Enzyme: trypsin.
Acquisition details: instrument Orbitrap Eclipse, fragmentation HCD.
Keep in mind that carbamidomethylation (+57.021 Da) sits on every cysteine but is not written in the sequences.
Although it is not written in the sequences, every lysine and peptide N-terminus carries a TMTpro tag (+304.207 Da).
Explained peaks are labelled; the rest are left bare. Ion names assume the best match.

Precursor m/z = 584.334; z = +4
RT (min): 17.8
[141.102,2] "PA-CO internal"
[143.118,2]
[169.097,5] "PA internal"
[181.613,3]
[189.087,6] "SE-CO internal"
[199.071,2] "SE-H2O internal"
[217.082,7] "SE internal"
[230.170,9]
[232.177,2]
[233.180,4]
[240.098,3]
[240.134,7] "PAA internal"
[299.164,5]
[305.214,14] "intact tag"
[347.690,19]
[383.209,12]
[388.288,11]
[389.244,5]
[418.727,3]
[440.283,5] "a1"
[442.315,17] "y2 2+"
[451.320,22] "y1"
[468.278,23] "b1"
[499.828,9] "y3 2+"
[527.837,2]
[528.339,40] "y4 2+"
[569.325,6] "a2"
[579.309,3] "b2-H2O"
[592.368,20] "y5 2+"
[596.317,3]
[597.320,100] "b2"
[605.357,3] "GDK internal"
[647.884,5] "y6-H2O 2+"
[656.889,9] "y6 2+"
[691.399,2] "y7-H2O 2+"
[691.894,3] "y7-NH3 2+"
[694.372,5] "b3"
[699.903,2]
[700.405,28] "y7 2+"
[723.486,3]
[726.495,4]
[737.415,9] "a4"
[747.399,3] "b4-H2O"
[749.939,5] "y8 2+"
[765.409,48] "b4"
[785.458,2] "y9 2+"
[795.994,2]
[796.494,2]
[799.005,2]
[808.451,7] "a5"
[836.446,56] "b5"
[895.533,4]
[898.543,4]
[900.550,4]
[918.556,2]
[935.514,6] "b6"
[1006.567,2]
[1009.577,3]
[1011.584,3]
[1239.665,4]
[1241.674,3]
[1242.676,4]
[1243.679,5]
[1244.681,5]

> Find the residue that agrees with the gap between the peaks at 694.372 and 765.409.
The step is 71.037; alanine (A) has residue mass 71.037 and matches it.

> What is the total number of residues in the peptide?
Peptide length = 13 residues.

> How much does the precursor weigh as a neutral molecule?
Computed: 2333.307 Da. Method: (m/z − 1.00728) × 4.

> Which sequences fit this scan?
YEPAAVSEQGDKK
Certainty: 0.99